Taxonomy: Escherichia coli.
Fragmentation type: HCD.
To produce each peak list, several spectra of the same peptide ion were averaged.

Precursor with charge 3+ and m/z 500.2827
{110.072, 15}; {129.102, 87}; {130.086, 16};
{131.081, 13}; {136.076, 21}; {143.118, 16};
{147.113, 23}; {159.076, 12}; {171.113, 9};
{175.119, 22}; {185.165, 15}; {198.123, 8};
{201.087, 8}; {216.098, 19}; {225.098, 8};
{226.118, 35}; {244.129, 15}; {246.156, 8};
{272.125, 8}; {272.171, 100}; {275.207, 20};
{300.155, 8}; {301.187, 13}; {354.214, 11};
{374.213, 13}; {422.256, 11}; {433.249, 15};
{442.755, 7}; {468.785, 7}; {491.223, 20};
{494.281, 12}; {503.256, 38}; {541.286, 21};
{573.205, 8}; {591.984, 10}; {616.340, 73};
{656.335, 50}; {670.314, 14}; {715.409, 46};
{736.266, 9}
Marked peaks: y1 (175.119), y2 (246.156), y3 (374.213), y4 (503.256), y5 (616.340), y6 (715.409), y7(2+) (422.256), b6 (656.335), b8-18(2+) (433.249), precursor-18(3+) (494.281)
Match: VRGEVN[+0.9840]KVIEQAR
Conf.: 0.99
Chemical formula: C63H111N21O21
Calculated mass: 1497.8263 Da
Share of listed intensity explained: 33%
From protein: Isoleucine--tRNA ligase (ileS, P00956)
Position in protein: 815-827
Order not fixed by the main ion series: V1-N6